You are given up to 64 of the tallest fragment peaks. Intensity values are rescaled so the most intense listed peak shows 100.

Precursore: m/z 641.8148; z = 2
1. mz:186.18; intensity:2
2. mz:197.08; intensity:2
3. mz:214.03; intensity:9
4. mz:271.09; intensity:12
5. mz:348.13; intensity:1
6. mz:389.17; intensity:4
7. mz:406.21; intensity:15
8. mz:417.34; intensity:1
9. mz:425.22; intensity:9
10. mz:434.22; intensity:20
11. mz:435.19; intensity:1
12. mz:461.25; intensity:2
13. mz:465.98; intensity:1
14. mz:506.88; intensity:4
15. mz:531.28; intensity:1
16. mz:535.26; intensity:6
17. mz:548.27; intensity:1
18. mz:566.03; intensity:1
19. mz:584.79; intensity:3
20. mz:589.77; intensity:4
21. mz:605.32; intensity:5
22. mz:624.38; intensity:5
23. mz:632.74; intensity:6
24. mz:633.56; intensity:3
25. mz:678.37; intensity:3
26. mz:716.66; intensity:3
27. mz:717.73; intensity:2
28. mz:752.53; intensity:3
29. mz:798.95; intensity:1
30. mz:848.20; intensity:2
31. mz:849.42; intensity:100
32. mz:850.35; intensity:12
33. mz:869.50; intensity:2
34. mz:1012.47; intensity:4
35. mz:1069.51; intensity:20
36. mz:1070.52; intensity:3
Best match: NVGYPFGSGQTR
Chance of being right: 99%
Modifications: none; Calculated mass: 1281.6102 Da; Bond coverage: 7 of 11; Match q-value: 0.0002; From protein: Porin (BAE27_08655, A0A1E7YM41); Protein positions: 204-215; Neutral mass: 1281.615 Da
Assignments: 186.18 (a2); 197.08 (b2-17); 214.03 (b2); 271.09 (b3); 406.21 (a4); 425.22 (y8^2); 434.22 (b4); 435.19 (b4 M+1); 461.25 (y4); 506.88 (y9^2); 535.26 (y10^2); 548.27 (y5); 584.79 (y11^2); 605.32 (y6); 632.74 (p-18^2); 678.37 (b6); 849.42 (y8); 850.35 (y8 M+1); 1012.47 (y9); 1069.51 (y10); 1070.52 (y10 M+1)

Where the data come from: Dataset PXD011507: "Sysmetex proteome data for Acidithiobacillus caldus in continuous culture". The sample is from Acidithiobacillus caldus. Experimental condition: strain: DSM 8584; genome: GCF_000175575.2; setting: axenic continuous culture, 38 °C; medium: Mackintosh basal salt medium with 5 mM potassium tetrathionate, pH 2.0. Protease: trypsin. Spectra were acquired by CID fragmentation; the instrument was LTQ Orbitrap Elite. Fragment tolerance: 0.5 m/z.